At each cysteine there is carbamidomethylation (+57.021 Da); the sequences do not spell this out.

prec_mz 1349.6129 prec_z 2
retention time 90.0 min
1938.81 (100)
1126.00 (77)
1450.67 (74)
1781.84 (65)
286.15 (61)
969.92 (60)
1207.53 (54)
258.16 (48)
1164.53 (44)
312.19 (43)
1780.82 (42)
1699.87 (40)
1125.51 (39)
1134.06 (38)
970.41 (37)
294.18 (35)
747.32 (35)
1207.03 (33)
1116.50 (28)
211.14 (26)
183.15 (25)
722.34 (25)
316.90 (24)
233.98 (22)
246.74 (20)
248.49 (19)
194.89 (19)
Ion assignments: {"y6": 747.32, "y10": 1164.53, "y17": 1938.81, "y17 2+": 969.92, "y20 2+ +PLT": 1125.51, "y21 2+ +Y": 1207.03, "b2 +WV": 286.15, "y20-H2O 2+": 1116.50, "a2": 258.16, "PLT-H2O internal": 294.18, "PLT internal": 312.19, "y20 2+ isotope": 1126.00, "y21 2+ isotope": 1207.53}
Ranking:
- WVYPLTPEANFTDSTTQSCTHSR: 0.60
Measured neutral mass: 2697.211 Da

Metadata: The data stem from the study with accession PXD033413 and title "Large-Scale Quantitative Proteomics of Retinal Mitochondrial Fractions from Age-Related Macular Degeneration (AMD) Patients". The specimen is from Homo sapiens. Recorded for this sample: material: retinal pigment epithelium, organelle-enriched fraction; clinical group: early AMD (Minnesota Grading System stage 2). Enzymatic digestion was performed using trypsin. Source instrument: Orbitrap Fusion Lumos.